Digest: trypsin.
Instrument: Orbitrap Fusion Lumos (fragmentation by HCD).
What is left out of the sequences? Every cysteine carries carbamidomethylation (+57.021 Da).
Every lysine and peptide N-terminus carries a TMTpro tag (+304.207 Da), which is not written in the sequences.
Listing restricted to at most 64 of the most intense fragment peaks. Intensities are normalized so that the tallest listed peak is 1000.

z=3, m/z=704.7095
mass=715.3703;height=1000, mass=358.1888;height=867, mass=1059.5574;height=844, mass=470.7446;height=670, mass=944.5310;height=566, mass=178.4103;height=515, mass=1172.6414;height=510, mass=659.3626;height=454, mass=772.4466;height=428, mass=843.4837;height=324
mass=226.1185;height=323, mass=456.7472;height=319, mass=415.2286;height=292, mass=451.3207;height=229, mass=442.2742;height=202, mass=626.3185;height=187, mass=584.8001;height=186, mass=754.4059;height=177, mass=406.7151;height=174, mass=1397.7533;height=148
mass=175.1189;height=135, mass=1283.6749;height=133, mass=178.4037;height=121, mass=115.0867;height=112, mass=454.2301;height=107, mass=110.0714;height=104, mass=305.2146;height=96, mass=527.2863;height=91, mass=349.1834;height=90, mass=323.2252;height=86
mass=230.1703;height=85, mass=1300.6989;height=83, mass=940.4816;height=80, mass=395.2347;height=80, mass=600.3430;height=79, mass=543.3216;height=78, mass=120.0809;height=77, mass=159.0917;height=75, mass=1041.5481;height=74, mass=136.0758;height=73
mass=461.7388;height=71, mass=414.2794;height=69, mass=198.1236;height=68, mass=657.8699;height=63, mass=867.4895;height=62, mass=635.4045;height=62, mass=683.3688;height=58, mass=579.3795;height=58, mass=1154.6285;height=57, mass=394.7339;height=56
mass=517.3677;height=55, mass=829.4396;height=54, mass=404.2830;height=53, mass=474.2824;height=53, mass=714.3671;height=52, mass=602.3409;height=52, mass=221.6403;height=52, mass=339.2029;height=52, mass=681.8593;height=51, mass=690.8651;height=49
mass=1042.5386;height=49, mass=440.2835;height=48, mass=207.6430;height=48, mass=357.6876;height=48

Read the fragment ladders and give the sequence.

The neutral mass of the precursor (m/z 704.7095, 3+) is 2111.107 Da.

y ions in order from the C-terminus, measured from water plus a proton (19.018):
y1 175.1189: +156.1011 = R
y3 474.2824: +299.1635 = a gap that may be L/I + W (this step gives no order)
y4 602.3409: +128.0585 = Q
y5 659.3626: +57.0217 = G
y6 772.4466: +113.0840 = L/I
y7 843.4837: +71.0371 = A
y8 944.5310: +101.0473 = T
y9 1059.5574: +115.0264 = D
y10 1172.6414: +113.0840 = L/I
y11 1300.6989: +128.0575 = Q
y12 1397.7533: +97.0544 = P
Step from the final y ion to the whole peptide (MH+): 714.36 = an unassigned stretch

We read the b series from the N-terminus, starting from a proton (1.007):
b1 442.2742: +441.2669 = H with the terminal +304.21
b2 543.3216: +101.0474 = T
b3 600.3430: +57.0214 = G
b4 715.3703: +115.0273 = D
b6 940.4816: +225.1113 = a gap that may be P + Q (this step gives no order)

Sequence with mass gaps: HTGDPQLDTALGQ<gap 299.1635>R. Any L could be I.

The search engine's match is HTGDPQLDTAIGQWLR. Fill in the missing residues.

299.1635: WL, 299.163 by calculation
Its calculated mass is 2111.108 Da, and the precursor gives 2111.107.

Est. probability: 99%
Identified fragments: b4 = 715.3703, b4^2 = 358.1888, y9 = 1059.5574, b6^2 = 470.7446, y8 = 944.5310, y10 = 1172.6414, y5 = 659.3626, y6 = 772.4466, y7 = 843.4837, PQ internal = 226.1185, b1 = 442.2742, b9-H2O^2 = 626.3185, b8^2 = 584.8001, b5^2 = 406.7151, y12 = 1397.7533, y1 = 175.1189, y11-NH3 = 1283.6749, DPQL internal = 454.2301, Imm-H = 110.0714, cleaved tag = 305.2146, b7^2 = 527.2863, b4-H2O^2 = 349.1834, y11 = 1300.6989, b6 = 940.4816, b3 = 600.3430, b2 = 543.3216, Imm-W = 159.0917, y9-H2O = 1041.5481, b6-H2O^2 = 461.7388, a1 = 414.2794, PQ-CO internal = 198.1236, y10-H2O = 1154.6285, y3 = 474.2824, y4 = 602.3409, b1^2 = 221.6403, PQL internal = 339.2029, y12-NH3^2 = 690.8651, y9-NH3 = 1042.5386